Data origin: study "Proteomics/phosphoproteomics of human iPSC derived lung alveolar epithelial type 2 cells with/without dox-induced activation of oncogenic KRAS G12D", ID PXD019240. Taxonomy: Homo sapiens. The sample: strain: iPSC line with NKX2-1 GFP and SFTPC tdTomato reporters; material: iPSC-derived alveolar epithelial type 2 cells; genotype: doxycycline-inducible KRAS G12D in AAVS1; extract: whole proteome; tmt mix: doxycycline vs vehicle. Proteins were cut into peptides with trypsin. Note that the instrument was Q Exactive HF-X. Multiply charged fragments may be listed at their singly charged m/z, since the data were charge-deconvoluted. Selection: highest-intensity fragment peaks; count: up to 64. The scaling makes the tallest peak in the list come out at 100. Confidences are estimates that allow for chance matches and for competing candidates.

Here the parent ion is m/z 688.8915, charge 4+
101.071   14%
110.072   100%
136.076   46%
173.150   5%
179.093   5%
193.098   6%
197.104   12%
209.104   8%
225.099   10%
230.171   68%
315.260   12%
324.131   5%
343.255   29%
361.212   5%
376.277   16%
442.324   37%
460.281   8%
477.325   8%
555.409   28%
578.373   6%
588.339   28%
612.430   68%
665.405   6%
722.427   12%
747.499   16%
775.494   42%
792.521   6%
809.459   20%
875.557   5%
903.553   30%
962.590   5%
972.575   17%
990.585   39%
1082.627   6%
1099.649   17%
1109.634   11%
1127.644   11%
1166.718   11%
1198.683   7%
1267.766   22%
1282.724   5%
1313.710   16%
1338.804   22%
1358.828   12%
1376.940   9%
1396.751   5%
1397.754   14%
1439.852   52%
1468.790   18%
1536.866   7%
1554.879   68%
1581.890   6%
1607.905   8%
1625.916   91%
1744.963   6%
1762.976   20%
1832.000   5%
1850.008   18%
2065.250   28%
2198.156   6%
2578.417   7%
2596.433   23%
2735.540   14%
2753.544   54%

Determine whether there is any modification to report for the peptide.
Yep: a TMT 6/10/11-plex tag on the N-terminus, a TMT 6/10/11-plex tag on K14 and a TMT 6/10/11-plex tag on K20.

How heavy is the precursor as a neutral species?
From (m/z − 1.00728) × 4 we get 2751.537 Da.

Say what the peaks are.
m/z 376.28: y1+
m/z 477.33: y2+
m/z 578.37: y3+
m/z 665.41: y4+
m/z 722.43: y5+
m/z 809.46: y6+
m/z 1166.72: y7+
m/z 1267.77: y8+
m/z 1338.80: y9+
m/z 1439.85: y10+
m/z 1554.88: y11+
m/z 1625.92: y12+
m/z 1762.98: y13+
m/z 1850.01: y14+
m/z 2198.16: y17+
m/z 343.26: b1+
m/z 442.32: b2+
m/z 555.41: b3+
m/z 612.43: b4+
m/z 775.49: b5+
m/z 903.55: b6+
m/z 990.59: b7+
m/z 1127.64: b8+
m/z 1198.68: b9+
m/z 1313.71: b10+
m/z 1536.87: y11-H2O+
m/z 1607.91: y12-H2O+
m/z 1744.96: y13-H2O+
m/z 1832.00: y14-H2O+
m/z 972.58: b7-H2O+
m/z 1109.63: b8-H2O+
m/z 1396.75: b11-H2O+
m/z 315.26: a1+
m/z 747.50: a5+
m/z 875.56: a6+
m/z 962.59: a7+
m/z 1099.65: a8+
m/z 197.10: SH-CO internal
m/z 209.10: HA internal
m/z 225.10: SH internal
m/z 324.13: HAD internal
m/z 101.07: immonium Q
m/z 110.07: immonium H
m/z 136.08: immonium Y
m/z 230.17: whole tag

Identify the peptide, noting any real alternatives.
[+229.1629]-IVIGYQSHADTATK[+229.1629]SGSTTK[+229.1629] - 99%